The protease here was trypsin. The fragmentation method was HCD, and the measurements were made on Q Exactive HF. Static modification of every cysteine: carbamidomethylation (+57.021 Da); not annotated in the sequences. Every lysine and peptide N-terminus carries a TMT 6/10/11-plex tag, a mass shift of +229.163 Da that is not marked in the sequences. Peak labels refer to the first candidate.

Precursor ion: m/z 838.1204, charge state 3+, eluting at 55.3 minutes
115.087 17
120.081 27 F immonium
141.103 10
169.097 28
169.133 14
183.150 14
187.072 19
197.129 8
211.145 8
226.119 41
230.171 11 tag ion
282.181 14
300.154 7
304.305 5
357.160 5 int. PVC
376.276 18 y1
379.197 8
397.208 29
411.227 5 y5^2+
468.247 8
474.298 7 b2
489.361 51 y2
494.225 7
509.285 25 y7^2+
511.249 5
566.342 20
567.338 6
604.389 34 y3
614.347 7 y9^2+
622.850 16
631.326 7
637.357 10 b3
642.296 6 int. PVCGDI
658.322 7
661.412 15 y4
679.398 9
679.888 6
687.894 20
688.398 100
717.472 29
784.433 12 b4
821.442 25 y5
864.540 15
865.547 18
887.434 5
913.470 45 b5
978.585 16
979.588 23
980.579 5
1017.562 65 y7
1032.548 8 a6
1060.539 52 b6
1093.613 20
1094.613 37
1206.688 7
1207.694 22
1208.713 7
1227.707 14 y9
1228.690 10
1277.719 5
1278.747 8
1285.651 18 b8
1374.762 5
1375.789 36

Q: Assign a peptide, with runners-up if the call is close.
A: LMYFEFPQPLPVCGDIK
Estimated confidence: 99%
Runners-up: nothing close

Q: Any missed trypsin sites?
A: No.

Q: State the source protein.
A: Phosphatidylinositol 3,4,5-trisphosphate 3-phosphatase and dual-specificity protein phosphatase PTEN (Pten, O54857), residues 238 to 254.

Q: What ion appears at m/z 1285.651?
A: The peak at m/z 1285.651 is the ion b8, which here means the first 8 residues (LMYFEFPQ), charge 1+.